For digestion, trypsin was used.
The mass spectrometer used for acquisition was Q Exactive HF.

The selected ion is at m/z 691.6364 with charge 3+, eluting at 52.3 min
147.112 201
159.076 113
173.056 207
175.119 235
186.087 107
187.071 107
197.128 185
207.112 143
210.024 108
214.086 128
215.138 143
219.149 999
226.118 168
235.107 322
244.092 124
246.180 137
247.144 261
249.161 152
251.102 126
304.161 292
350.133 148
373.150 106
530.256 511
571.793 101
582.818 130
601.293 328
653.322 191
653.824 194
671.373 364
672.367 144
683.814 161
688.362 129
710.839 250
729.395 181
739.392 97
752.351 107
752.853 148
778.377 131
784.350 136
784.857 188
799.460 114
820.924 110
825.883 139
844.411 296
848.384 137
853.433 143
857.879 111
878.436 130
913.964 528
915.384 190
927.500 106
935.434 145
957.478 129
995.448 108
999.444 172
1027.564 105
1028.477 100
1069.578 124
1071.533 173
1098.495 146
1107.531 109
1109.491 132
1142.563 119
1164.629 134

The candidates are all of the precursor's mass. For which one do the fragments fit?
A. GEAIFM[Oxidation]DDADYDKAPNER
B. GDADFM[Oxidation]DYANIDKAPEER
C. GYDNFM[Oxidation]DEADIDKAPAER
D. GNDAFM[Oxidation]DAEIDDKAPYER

It's B: GDADFM[Oxidation]DYANIDKAPEER.

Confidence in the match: 99%
Annotated peaks:
y4: 530.256
y5: 601.293
y7: 844.411
y2: 304.161
y12^2: 710.839
y1: 175.119
b2: 173.056
y11^2 13C: 653.824
y11^2: 653.322
y13^2 13C: 784.857
y6: 729.395
y9: 1071.533
y17-18^2: 999.444
internal-DYA: 350.133
y13-64^2 13C: 752.853
y13^2: 784.350
b3: 244.092
y10: 1142.563
y14^2: 857.879
y13-64^2: 752.351
y10^2: 571.793